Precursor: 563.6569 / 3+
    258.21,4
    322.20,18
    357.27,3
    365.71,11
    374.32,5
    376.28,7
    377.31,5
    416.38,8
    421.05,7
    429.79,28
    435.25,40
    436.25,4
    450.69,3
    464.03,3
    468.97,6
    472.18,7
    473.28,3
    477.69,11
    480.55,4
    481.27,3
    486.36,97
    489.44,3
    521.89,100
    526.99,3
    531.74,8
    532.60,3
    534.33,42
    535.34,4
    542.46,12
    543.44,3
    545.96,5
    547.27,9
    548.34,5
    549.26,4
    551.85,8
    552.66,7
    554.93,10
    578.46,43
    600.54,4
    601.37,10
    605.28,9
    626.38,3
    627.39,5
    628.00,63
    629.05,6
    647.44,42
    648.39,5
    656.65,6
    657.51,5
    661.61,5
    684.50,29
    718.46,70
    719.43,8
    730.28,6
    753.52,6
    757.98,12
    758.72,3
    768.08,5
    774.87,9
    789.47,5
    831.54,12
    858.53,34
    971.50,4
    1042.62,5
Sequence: [TMT6plex]-GSLNEQIALVLM[Oxidation]R
Chance of being right: 99%
Other possibilities: -
Chemical formula: C70[13C]4H130N19[15N]O22S
Theoretical neutral mass: 1687.9494 Da
Mass error: -0.3 ppm
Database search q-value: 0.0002
Source protein: Acyl-CoA-binding domain-containing protein 5 (ACBD5, Q5T8D3)
Protein positions: 443-455
Species: Homo sapiens
Identified fragments: 322.20 = y2, 365.71 = b5++, 374.32 = b2, 416.38 = y7++, 429.79 = b6++, 435.25 = y3, 436.25 = y3 M+1, 480.55 = y8++, 486.36 = b7++, 521.89 = b8++, 534.33 = y4, 535.34 = y4 M+1, 578.46 = b9++, 601.37 = b4, 628.00 = b10++, 647.44 = y5, 648.39 = y5 M+1, 684.50 = b11++, 718.46 = y6, 719.43 = y6 M+1, 757.98 = b12++, 831.54 = y7, 858.53 = b6, 971.50 = b7, 1042.62 = b8

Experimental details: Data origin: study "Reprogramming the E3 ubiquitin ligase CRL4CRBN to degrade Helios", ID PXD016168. Organism: Homo sapiens. Sample conditions: run type: fraction series; strain: Jurkat; material: cells; health: T-cell acute lymphoblastic leukemia cell line; time: 4 hours; tmt channels: vehicle (DMSO) x3, ALV1 1 µM, ALV2 1 µM; fraction: 24. Protein cleavage by trypsin. The instrument in this experiment was Orbitrap Fusion Lumos; ions were fragmented by CID. Fragment m/z values are accurate only to about 0.5.